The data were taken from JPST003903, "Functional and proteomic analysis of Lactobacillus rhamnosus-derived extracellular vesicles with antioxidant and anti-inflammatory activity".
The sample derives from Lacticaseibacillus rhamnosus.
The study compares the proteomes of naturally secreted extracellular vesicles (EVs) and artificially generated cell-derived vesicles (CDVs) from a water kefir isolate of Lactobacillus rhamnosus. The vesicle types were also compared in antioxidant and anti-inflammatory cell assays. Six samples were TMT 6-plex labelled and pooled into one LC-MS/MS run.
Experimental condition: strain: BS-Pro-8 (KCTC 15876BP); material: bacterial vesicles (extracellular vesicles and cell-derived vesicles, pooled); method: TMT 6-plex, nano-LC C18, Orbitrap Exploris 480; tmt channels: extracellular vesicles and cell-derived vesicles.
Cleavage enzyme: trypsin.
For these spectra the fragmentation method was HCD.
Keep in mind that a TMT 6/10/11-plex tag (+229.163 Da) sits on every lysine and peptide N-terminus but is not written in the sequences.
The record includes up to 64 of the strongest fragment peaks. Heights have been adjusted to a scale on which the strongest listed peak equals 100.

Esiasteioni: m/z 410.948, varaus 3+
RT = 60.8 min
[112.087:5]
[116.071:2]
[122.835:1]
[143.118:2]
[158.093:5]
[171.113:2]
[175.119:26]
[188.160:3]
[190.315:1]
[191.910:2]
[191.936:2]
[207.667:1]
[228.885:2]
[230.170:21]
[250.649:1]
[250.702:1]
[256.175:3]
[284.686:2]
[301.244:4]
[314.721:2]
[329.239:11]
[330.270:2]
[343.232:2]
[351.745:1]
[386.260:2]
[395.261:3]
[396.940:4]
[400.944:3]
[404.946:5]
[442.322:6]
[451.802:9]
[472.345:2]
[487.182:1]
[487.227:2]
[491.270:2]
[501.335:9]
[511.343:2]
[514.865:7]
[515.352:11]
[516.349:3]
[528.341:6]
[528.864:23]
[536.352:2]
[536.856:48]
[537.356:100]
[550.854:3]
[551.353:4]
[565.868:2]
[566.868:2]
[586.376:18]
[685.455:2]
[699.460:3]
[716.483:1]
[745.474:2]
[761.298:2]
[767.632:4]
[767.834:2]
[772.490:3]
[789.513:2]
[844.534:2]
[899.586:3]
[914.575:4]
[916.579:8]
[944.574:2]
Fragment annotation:
175.119,y1
351.745,y4++
789.513,y5
395.261,y5++
451.802,y6++
329.239,b1
442.322,b2
586.376,b4
699.460,b5
528.864,b6++
158.093,y1-NH3
515.352,y2-NH3
314.721,y3-NH3++
685.455,y4-NH3
343.232,y4-NH3++
772.490,y5-NH3
511.343,b3-H2O
301.244,a1
404.946,parent-H2O+++
112.087,immonium R-NH3
230.170,tag ion
Sequence: VISGLKR [secure, 99%]
PTMs: only the fixed ones | Calculated monoisotopic mass: 1229.8225 Da | Matched intensity: 38% | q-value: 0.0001 | Protein: Small ribosomal subunit protein uS8 (rpsH, J7MB02) | Position in protein: 73-79 | Species: Lacticaseibacillus rhamnosus | Neutral mass: 1229.822 Da